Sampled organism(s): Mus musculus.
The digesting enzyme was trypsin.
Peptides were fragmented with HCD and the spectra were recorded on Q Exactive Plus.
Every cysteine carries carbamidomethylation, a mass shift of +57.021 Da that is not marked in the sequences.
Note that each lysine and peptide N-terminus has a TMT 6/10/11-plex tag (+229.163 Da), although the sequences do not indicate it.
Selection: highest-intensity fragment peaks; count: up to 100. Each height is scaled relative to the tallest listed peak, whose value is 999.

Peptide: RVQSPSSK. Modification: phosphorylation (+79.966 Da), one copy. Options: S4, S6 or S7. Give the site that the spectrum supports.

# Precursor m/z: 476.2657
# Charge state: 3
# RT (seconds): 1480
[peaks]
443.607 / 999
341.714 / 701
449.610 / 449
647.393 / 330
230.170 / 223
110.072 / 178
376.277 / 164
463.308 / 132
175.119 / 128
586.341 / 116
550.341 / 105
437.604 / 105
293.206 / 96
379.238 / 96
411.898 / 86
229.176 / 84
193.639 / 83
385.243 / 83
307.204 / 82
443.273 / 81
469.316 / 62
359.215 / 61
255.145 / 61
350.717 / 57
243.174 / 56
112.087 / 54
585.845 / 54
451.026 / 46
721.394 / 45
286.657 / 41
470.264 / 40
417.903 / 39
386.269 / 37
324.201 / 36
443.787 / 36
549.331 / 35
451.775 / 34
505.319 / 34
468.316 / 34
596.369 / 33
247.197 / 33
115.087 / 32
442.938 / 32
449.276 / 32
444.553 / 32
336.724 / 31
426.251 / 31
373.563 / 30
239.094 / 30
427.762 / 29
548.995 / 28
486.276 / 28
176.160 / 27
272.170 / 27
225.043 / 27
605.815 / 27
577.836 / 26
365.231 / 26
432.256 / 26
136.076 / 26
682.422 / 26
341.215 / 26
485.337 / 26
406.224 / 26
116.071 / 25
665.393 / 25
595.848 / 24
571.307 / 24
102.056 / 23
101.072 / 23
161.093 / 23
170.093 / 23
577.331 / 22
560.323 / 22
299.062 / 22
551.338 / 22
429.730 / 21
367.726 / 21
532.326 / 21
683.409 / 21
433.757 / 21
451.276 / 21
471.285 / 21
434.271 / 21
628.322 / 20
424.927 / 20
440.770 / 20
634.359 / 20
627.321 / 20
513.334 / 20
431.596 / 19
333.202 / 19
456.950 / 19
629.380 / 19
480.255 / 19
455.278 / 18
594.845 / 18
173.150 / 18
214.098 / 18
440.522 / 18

The modification is placed on S4, which gives RVQS(ph)PSSK. Placement on S4 fits y4^2 at 324.201, y3 at 550.341 and y4 at 647.393; placement on S6 does not. The signal assigned to y2 at 463.308, y3 at 550.341 and y4 at 647.393 is compatible with S4 and not with S7.

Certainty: secure, 99%
Marked peaks: 101.072 (imm. Q), 112.087 (imm. R-NH3), 193.639 (b1^2), 230.170 (whole tag), 243.174 (b2^2), 307.204 (b3^2), 324.201 (y4^2), 341.714 (b4-H3PO4^2), 376.277 (y1), 386.269 (b1), 433.757 (b6-H3PO4^2), 443.607 (precursor-H3PO4^3), 463.308 (y2), 468.316 (b2-NH3), 470.264 (precursor-H2O^3), 485.337 (b2), 532.326 (y3-H2O), 550.341 (y3), 596.369 (b3-NH3), 629.380 (y4-H2O), 647.393 (y4), 682.422 (b4-H3PO4)